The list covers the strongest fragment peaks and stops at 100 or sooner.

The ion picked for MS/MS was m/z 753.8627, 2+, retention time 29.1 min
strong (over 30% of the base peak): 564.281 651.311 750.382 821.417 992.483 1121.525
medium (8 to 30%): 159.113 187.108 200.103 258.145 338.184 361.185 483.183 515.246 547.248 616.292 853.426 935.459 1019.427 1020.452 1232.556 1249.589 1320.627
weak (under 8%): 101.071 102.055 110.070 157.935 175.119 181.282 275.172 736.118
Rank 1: SVAQEGNAVSPEYR
P(correct): 99%
Next best: nothing close
Modified residues: none
Chemical formula: C63H99N19O24
Precursor error: -0.1 ppm
Intensity explained: 89%
Backbone bonds with an ion: 11 of 13
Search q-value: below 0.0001
From protein: Transmembrane protein (TGME49_272460, S8F501)
Species: Toxoplasma gondii
Observed mass: 1505.711 Da
Assignments:
175.12  y1
338.18  y2
564.28  y4
651.31  y5
750.38  y6
821.42  y7
935.46  y8
992.48  y9
1121.53  y10
1249.59  y11
1320.63  y12
187.11  b2
258.15  b3
515.25  b5
547.25  y4-NH3
1232.56  y11-NH3
616.29  y11-H2O++
159.11  a2
200.10  internal AQ
101.07  immonium Q
102.06  immonium E

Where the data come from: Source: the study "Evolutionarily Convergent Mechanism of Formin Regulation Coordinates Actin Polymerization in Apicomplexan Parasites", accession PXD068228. Sample organism: Toxoplasma gondii ME49. The sample: strain: ME49; extract: in-gel tryptic digest. Proteolytic enzyme: trypsin. MS/MS acquired on Orbitrap Eclipse.